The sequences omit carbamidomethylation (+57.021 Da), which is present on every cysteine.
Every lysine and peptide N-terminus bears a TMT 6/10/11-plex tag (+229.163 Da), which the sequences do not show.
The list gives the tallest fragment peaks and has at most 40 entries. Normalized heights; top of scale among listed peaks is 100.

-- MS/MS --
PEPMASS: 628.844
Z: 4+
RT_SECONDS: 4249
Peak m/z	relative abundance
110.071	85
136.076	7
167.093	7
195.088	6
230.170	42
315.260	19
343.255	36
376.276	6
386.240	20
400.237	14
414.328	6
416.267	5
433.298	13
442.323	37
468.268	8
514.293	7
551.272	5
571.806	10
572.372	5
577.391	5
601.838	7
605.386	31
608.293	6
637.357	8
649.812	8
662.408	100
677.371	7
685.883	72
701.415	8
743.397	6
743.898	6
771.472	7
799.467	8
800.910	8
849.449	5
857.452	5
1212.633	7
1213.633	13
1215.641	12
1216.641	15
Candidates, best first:
  IVYGHLDDPANQEIERGK - 99%
Modifications: only the fixed ones | Calculated monoisotopic mass: 2511.3487 Da | Bond coverage: 13 of 17 | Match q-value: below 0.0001 | Species: Mus musculus | Neutral mass: 2511.347 Da
Marked peaks:
immonium H: 110.071
immonium Y: 136.076
internal GH-CO: 167.093
internal GH: 195.088
intact tag: 230.170
a1: 315.260
b1: 343.255
y1: 376.276
b5^2+: 400.237
a2: 414.328
y5^2+: 416.267
y2: 433.298
b2: 442.323
b7^2+: 514.293
b8^2+: 571.806
y3-NH3: 572.372
a3: 577.391
y8^2+: 601.838
b3: 605.386
y9^2+: 637.357
b4: 662.408
y10-NH3^2+: 677.371
y10^2+: 685.883
y4-NH3: 701.415
y11^2+: 743.397
y11^2+ iso1: 743.898
a5: 771.472
b5: 799.467
y12^2+: 800.910
y13^2+: 857.452

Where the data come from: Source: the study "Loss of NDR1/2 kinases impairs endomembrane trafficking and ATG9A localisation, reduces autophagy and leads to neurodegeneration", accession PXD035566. organism=Mus musculus. Hippocampus lysis, trypsin digestion, TMT 10-plex labelling, pooling, C18 cleanup, sequential TiO2/Fe-NTA phosphoenrichment (flow-through for total proteome), high-pH reversed-phase fractionation; DDA on Orbitrap Eclipse with HCD MS2 or SPS MS3. Sample details: strain: C57BL/6J background; material: hippocampus; time: postnatal day 20; extract: total proteome (phospho-enrichment flow-through), high-pH reversed-phase fraction; tmt mix: 5 control and 5 Ndr1/2 double knockout hippocampi; fraction: high-pH fraction 4. For digestion, trypsin was used. Instrument = Orbitrap Eclipse; fragmentation = HCD.